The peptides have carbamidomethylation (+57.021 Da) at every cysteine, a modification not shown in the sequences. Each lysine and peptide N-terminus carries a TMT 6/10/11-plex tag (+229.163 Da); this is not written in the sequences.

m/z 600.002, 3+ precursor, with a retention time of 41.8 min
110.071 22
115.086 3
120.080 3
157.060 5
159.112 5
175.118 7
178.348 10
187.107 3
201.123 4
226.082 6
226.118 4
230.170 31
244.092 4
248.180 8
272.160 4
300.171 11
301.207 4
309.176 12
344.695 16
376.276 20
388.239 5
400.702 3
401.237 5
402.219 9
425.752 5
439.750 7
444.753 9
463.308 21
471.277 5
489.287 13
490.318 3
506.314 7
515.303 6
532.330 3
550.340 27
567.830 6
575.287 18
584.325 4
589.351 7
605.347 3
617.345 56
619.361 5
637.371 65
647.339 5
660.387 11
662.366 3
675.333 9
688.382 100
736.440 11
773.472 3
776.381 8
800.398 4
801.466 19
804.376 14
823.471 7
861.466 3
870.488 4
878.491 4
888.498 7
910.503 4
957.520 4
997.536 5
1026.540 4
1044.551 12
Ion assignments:
* 688.382 = b5
* 637.371 = y4
* 617.345 = b4
* 230.170 = cleaved tag
* 550.340 = y3
* 463.308 = y2
* 376.276 = y1
* 801.466 = b6
* 489.287 = b3
* 1044.551 = b9-H2O
* 736.440 = y5
* 660.387 = a5
* 888.498 = b7
* 589.351 = a4
* 823.471 = y6
* 471.277 = b3-H2O
* 388.239 = b2
* 619.361 = y4-H2O
* 997.536 = y8
* 159.112 = SV-CO internal
* 201.123 = LS internal
* 957.520 = b8-H2O
* 910.503 = y7
* 301.207 = b1
* 870.488 = b7-H2O
* 272.160 = ALS internal
* 532.330 = y3-H2O
* 187.107 = SV internal
* 773.472 = a6
Top candidate: ASTQALSSSVSSSK
Certainty: confident
Modifications: only the fixed ones; Calculated monoisotopic mass: 1796.9886 Da; Explained intensity: 65%; Bond coverage: 13 of 13; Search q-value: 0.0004; Measured neutral mass: 1796.984 Da; Peptide ends: one end was not made by the enzyme; Residues the ladder does not order: none

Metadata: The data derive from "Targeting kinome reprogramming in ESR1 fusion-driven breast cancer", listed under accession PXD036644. Species listed for the study: Homo sapiens and Mus musculus. Digestion protease: trypsin. The instrument was LTQ Orbitrap, and the fragmentation method was HCD.